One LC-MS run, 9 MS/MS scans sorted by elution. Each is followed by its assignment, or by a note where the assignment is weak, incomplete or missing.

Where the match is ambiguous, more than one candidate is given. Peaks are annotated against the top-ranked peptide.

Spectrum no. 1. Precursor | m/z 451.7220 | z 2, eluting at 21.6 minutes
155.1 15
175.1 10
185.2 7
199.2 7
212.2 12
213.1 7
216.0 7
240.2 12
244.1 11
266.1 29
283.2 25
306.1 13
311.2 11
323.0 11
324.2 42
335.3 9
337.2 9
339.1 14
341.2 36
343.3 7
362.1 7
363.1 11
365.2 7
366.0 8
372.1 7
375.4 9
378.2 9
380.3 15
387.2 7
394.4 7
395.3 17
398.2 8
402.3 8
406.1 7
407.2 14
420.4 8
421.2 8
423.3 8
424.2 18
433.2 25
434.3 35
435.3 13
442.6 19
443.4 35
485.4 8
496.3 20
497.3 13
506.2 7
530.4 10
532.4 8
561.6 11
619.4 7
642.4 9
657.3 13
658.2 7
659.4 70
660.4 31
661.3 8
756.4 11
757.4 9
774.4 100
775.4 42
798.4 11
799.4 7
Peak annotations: y1 (175.1); b2 (244.1); y3-17 (378.2); y3 (395.3); b3 (407.2); precursor-18(2+) (442.6); y4 (496.3); y5-17 (642.4); y5 (659.4); y5 iso1 (660.4); y6-18 (756.4); y6 (774.4); y6 iso1 (775.4)
Candidate: KDYTYGR
Match confidence: likely, 70%

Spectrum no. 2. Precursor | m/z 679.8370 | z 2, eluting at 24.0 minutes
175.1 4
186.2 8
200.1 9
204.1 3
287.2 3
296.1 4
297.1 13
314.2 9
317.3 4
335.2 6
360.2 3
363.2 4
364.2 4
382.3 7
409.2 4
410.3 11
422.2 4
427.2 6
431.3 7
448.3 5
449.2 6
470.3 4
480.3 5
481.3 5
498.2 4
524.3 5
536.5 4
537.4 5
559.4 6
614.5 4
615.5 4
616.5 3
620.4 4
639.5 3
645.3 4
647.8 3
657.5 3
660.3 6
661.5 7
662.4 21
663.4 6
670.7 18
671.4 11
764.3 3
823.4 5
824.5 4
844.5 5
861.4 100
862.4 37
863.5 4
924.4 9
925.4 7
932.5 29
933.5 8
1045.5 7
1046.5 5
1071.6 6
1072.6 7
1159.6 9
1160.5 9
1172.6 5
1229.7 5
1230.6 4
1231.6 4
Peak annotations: y1 (175.1); b2 (200.1); b3-18 (296.1); b3-17 (297.1); b3 (314.2); y3 (360.2); b4-18 (409.2); b4-17 (410.3); b4 (427.2); y8(2+) (431.3); a5 (470.3); b5-18 (480.3); b5-17 (481.3); b5 (498.2); y6-17 (660.3); precursor-18(2+) (670.7); y7 (764.3); y8 (861.4); y8 iso1 (862.4); y9 (932.5); y9 iso1 (933.5); y10 (1045.5); y10 iso1 (1046.5); y11 (1159.6)
Candidate: QANLAPSTSEANR
Match confidence: near certain, 98%
Elemental formula: C54H91N19O22 | Precursor mass error: +0.6 ppm | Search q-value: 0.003

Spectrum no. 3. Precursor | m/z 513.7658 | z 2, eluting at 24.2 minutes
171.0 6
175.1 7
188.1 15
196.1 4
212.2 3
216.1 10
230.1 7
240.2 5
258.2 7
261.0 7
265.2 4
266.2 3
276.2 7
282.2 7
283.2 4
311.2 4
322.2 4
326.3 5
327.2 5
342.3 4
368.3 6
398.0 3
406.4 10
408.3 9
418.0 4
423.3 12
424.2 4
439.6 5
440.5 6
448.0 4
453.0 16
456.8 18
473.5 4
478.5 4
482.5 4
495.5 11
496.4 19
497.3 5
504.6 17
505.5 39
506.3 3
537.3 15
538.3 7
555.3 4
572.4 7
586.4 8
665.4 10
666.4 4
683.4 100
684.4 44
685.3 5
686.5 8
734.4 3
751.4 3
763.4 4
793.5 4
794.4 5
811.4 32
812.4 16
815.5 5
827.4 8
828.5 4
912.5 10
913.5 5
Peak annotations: a2 (188.1); b2 (216.1); y2-18 (258.2); y2 (276.2); b3-18 (326.3); y6(2+) (406.4); y3 or b4-18 (423.3); y7(2+) (456.8); precursor-18(2+) (504.6); y5-18 (665.4); y5 (683.4); y5 iso1 (684.4); b6-17 (734.4); b6 (751.4); y6-18 (793.5); y6-17 (794.4); y6 (811.4); y6 iso1 (812.4); y7 (912.5); y7 iso1 (913.5)
Candidate: NTKPYFEK
Match confidence: near certain, 98%
Elemental formula: C48H71N11O14 | Precursor mass error: -1.1 ppm | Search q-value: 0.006

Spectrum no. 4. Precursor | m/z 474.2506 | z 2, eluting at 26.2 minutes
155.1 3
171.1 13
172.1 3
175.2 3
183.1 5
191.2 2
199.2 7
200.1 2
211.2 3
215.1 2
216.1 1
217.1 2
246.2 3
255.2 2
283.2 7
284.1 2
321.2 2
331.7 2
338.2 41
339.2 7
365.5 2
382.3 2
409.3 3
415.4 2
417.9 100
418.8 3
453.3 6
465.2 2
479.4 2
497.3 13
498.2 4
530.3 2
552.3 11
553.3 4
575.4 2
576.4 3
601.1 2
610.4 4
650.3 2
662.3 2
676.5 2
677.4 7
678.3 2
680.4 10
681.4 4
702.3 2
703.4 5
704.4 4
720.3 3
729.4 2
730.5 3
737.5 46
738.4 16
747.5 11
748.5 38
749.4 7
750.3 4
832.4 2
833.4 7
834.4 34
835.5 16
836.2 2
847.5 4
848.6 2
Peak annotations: y1 (175.2); b2 (211.2); y2 (338.2); y7(2+) (417.9); y3 (453.3); y4 (552.3); y4 iso1 (553.3); b6 (610.4); y5 (680.4); y5 iso1 (681.4); y6-17 (720.3); y6 (737.5); y6 iso1 (738.4); y7 (834.4); y7 iso1 (835.5)
Candidate: IPGQVDYR
Match confidence: near certain, 98%
Elemental formula: C42H66N12O13 | Precursor mass error: -0.6 ppm | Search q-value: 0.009

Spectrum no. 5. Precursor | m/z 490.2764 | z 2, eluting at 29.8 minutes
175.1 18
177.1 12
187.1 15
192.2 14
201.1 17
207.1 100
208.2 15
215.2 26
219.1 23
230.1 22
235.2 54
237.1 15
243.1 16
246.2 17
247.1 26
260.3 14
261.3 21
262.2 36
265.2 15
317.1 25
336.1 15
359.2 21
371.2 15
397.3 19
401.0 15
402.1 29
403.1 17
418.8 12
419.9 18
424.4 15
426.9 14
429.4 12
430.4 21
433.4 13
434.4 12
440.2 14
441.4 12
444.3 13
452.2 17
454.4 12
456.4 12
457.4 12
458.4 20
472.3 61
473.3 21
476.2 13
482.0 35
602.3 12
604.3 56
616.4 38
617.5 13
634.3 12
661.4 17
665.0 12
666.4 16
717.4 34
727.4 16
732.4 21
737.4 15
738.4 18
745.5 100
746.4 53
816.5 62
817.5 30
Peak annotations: a2 (207.1); b2 (235.2); y2 (246.2); y5(2+) (265.2); y3 (317.1); a3 (336.1); y4 (430.4); y6 (616.4); y6 iso1 (617.5); y7-18 (727.4); y7 (745.5); y7 iso1 (746.4); y8 (816.5); y8 iso1 (817.5)
Candidate: YAESVLAVK
Match confidence: very likely, 95%
Elemental formula: C45H74N10O14 | Precursor mass error: -0.4 ppm | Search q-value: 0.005

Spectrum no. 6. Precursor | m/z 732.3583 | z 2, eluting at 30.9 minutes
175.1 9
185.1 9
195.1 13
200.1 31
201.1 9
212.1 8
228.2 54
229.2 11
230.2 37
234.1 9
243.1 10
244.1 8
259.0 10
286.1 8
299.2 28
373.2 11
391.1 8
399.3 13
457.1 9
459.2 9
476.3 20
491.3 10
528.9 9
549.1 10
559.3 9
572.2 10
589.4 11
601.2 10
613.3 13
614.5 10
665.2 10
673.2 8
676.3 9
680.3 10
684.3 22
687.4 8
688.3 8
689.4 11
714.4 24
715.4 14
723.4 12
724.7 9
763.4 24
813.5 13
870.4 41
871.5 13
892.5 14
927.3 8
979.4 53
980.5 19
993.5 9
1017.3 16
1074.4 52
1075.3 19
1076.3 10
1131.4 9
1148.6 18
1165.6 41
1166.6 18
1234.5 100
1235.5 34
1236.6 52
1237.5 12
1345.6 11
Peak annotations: a2 (200.1); b2 (228.2); y2 (234.1); b3 (299.2); y4-17 (459.2); y4 (476.3); b5 (572.2); y5 (589.4); y6 (676.3); b6-17 (684.3); precursor-18(2+) (723.4); y7 (763.4); y8 (892.5); y9 (979.4); y9 iso1 (980.5); y10 (1165.6); y10 iso1 (1166.6); y11 (1236.6); y11 iso1 (1237.5)
Candidate: NLAWSESSLNQSK
Match confidence: near certain, 99%
Elemental formula: C62H98N18O23 | Precursor mass error: -2.2 ppm | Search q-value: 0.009

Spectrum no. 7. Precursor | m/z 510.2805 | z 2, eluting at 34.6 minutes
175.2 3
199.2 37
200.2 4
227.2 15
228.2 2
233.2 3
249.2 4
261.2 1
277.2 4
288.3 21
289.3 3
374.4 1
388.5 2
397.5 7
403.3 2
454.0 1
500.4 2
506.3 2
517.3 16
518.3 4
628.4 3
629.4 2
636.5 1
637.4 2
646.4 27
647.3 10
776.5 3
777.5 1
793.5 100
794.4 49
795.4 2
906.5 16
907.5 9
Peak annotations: y1 (175.2); a2 (199.2); b2 (227.2); y2 (288.3); y6(2+) (397.5); y3 (403.3); y4 (517.3); y4 iso1 (518.3); y5-18 (628.4); y5 (646.4); y5 iso1 (647.3); y6-17 (776.5); y6-17 iso1 (777.5); y6 (793.5); y6 iso1 (794.4); y7 (906.5); y7 iso1 (907.5)
Candidate: LLFENDLR
Match confidence: near certain, 98%
Elemental formula: C46H74N12O14 | Precursor mass error: +1.7 ppm | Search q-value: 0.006

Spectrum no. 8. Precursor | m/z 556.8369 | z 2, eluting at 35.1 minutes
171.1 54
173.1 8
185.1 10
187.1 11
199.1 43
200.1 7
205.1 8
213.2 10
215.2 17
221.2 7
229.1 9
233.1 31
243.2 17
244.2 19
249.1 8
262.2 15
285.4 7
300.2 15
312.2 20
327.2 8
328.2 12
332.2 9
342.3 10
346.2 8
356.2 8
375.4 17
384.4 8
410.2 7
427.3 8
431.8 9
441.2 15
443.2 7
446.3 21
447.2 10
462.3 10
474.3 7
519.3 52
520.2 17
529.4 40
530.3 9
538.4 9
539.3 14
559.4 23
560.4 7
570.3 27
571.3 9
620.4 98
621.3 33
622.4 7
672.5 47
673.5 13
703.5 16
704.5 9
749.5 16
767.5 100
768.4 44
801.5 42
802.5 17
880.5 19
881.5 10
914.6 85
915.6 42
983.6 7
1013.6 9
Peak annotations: a2 (171.1); b2 (199.1); b3 (312.2); y3 (332.2); b4 (441.2); y4 (446.3); y5 (559.4); y5 iso1 (560.4); y6 (672.5); y6 iso1 (673.5); y7 (801.5); y7 iso1 (802.5); y8 (914.6); y8 iso1 (915.6); y9 (1013.6)
Candidate: VVLELLNNAK
Match confidence: very likely, 95%
Elemental formula: C50H89N13O15 | Precursor mass error: -0.8 ppm | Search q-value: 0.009

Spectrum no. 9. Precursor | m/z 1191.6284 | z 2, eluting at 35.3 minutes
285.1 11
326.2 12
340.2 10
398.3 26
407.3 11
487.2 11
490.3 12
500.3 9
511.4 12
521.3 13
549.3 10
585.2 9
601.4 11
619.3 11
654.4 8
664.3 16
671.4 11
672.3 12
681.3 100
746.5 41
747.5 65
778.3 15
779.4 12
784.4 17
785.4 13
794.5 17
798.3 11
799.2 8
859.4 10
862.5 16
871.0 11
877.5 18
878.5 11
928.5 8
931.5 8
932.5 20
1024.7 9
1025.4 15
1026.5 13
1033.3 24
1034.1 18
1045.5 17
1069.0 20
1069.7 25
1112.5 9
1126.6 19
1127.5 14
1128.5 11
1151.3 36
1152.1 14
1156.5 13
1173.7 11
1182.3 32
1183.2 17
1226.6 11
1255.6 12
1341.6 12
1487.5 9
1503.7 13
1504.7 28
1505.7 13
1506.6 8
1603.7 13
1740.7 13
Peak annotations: nothing assigned
Candidate: no reliable match

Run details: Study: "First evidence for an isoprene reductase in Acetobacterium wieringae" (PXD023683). Recorded for this sample: organism: enrichment culture (Acetobacterium wieringae and Comamonas sp.); material: cells; medium: H2/bicarbonate minimal medium; treatment: no isoprene; time: 10 days. Proteolytic enzyme: trypsin. Instrument: Orbitrap Fusion Lumos (fragmentation by HCD). Expect fragment mass errors of up to 0.5 m/z.